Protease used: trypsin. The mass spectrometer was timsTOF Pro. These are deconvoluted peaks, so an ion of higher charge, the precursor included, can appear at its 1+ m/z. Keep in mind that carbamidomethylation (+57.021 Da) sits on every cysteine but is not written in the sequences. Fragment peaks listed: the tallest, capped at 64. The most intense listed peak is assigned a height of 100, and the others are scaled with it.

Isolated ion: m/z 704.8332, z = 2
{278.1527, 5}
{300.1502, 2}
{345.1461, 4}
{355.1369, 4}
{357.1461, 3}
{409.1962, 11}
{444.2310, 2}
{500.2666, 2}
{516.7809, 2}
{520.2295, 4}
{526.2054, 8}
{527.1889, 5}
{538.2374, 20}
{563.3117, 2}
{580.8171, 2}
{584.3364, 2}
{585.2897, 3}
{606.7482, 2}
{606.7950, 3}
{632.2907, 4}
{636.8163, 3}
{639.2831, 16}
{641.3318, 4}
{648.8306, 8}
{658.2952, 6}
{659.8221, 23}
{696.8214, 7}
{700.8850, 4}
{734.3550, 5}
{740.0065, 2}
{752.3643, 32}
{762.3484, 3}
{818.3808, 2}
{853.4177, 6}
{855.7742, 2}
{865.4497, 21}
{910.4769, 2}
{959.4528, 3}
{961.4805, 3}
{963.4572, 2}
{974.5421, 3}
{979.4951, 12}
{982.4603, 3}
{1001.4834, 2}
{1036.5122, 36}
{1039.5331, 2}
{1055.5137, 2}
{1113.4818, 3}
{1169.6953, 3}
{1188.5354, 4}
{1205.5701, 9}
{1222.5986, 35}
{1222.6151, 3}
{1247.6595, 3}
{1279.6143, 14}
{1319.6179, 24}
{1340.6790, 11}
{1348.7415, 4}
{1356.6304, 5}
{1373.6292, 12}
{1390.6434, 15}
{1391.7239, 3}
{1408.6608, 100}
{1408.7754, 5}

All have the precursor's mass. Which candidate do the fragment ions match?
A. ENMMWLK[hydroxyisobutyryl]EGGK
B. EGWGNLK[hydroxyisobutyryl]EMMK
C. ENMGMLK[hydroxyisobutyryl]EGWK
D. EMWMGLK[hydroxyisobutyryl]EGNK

Choose B, EGWGNLK[hydroxyisobutyryl]EMMK.

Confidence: 90%
Explained peaks:
* 278.1527 = y2
* 355.1369 = b3-H2O
* 409.1962 = y3
* 520.2295 = y4-H2O
* 526.2054 = b5-H2O
* 527.1889 = b5-NH3
* 538.2374 = y4
* 639.2831 = b6-H2O
* 734.3550 = y5-H2O
* 752.3643 = y5
* 853.4177 = b7-H2O
* 865.4497 = y6
* 961.4805 = y7-H2O
* 979.4951 = y7
* 982.4603 = b8-H2O
* 1036.5122 = y8
* 1205.5701 = y9-NH3
* 1222.5986 = y9
* 1279.6143 = y10
* 1408.6608 = precursor